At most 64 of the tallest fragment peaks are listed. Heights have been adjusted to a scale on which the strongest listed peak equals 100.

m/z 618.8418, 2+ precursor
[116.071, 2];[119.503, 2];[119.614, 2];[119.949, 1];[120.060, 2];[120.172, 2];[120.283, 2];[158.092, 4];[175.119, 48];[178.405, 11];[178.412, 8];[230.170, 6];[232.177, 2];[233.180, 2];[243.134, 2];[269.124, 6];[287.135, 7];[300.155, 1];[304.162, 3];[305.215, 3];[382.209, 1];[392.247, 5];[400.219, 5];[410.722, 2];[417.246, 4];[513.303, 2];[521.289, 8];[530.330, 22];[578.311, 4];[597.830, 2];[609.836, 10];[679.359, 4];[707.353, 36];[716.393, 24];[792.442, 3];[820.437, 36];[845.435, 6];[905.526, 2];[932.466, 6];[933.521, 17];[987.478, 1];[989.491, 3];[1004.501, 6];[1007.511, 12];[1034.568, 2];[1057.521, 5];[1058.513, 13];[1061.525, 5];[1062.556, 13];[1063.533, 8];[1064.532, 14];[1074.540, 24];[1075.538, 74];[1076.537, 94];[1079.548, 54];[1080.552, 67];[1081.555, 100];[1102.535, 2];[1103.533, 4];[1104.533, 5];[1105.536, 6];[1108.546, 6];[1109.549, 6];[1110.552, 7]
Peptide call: [+304.2071]-SEGELLER (prob. 99%)
Modified residues: a TMTpro tag on the N-terminus
Molecular formula: C46[13C]7H90N12[15N]2O19
Species: Homo sapiens
Observed mass: 1235.669 Da
Residues the ladder does not order: none
Fragment matches:
m/z 175.119: y1
m/z 820.437: b5
m/z 707.353: b4
m/z 716.393: y6
m/z 530.330: y4
m/z 933.521: b6
m/z 1062.556: b7
m/z 609.836: parent-H2O(2+)
m/z 521.289: b2
m/z 287.135: y2-NH3
m/z 845.435: y7
m/z 392.247: b1
m/z 400.219: y3-NH3
m/z 679.359: a4
m/z 417.246: y3
m/z 158.092: y1-NH3
m/z 578.311: b3
m/z 304.162: y2
m/z 792.442: a5
m/z 305.215: cleaved tag
m/z 1034.568: a7
m/z 905.526: a6
m/z 513.303: y4-NH3
m/z 300.155: int GEL

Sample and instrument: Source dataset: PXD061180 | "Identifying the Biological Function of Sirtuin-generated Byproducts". Sample source (organism): Homo sapiens. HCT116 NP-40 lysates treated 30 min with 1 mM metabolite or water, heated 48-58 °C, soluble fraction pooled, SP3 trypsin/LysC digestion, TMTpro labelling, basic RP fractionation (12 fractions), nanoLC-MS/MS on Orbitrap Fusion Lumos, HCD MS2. Experimental condition: strain: HCT116; material: cell lysate; extract: soluble fraction after 48-58 °C heat gradient; multiplexed treatments: water control, O-acetyl-ADP-ribose, ADP-ribose, nicotinamide, NAD, AMP (1 mM each). The peptides come from proteins digested with trypsin. MS/MS on Orbitrap Fusion Lumos, fragmentation by HCD.